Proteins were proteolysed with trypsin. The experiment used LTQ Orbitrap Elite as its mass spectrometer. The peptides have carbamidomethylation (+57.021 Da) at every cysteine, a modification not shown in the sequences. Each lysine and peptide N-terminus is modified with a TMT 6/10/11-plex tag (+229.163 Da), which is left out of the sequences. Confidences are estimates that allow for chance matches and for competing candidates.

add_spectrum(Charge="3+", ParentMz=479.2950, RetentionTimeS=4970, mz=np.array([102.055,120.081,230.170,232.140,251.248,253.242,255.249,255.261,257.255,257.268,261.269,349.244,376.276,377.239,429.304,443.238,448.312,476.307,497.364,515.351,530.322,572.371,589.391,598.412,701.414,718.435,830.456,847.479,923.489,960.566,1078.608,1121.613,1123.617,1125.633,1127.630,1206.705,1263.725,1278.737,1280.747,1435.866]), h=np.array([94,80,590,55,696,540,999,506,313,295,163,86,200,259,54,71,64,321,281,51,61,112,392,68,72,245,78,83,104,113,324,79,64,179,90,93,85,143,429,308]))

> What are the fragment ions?
imm E 102.06; imm F 120.08; tag ion 230.17; a1 349.24; y1 376.28; b1 377.24; a2 448.31; b2 476.31; y2-NH3 515.35; y7 2+ 530.32; y3-NH3 572.37; b3 589.39; y4-NH3 701.41; b4 718.44; y5-NH3 830.46; b5 847.48; y6 960.57; precursor 1435.87

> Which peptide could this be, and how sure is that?
  FVLEEGRK: 99%

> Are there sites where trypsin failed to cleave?
Yes; the enzyme missed 1, after R7.